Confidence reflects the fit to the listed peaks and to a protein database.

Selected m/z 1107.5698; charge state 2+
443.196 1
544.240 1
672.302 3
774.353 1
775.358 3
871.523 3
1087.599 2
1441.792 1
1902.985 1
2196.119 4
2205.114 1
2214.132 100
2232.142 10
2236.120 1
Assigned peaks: 443.20 b4, 544.24 b5, 672.30 b6, 871.52 y9, 1087.60 y11, 1441.79 y15, 2214.13 precursor
Top hit: D[Dehydrated]VVM[Oxidation]TQTPASVSEPVGGTVTIK, 35%; something unlisted, 65%
Measured neutral mass: 2213.125 Da

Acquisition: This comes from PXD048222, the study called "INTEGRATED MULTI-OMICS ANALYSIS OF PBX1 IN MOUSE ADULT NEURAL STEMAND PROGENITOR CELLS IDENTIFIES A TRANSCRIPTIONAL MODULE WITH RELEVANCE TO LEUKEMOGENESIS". The biological source of the sample is Mus musculus. The digesting enzyme was trypsin. Data acquired on timsTOF Pro 2. The software merged each recognised isotope cluster into one peak at charge 1.